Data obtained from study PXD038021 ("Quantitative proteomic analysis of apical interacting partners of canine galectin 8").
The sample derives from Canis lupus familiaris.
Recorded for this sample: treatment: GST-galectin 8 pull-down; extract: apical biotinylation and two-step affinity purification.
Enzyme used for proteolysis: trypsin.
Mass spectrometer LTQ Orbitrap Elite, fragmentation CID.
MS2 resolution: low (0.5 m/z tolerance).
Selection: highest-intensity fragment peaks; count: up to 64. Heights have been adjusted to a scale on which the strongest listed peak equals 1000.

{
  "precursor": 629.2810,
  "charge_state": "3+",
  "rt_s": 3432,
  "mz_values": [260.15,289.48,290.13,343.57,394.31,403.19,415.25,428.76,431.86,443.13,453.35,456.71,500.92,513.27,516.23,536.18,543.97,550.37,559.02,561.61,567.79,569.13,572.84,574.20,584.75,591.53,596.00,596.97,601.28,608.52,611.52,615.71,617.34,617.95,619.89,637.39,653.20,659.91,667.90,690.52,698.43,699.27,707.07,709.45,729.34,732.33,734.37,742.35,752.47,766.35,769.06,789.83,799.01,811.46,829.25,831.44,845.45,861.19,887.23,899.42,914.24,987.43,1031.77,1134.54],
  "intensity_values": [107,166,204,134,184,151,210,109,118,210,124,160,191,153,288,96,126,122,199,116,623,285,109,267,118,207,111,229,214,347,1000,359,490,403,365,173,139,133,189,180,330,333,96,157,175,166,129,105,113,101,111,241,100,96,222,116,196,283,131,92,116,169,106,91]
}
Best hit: FSESTTVFTGQC[Trioxidation]FIDR 0.85
Calculated monoisotopic mass: 1884.8200 Da
Error: +0.6 ppm
Explained intensity: 27%
Cleavages seen: 9 of 15
Neutral mass: 1884.821 Da
Peak labels: 290.13 [y2]; 403.19 [y3]; 500.92 [b9 2+]; 550.37 [y4]; 567.79 [y9 2+]; 608.52 [y10-H2O 2+]; 617.34 [y10 2+]; 653.20 [b6]; 667.90 [y11 2+]; 734.37 [b7-H2O]; 742.35 [b13 2+]; 752.47 [b7]; 799.01 [b14 2+]; 829.25 [y6]; 899.42 [b8]; 987.43 [y8]; 1134.54 [y9]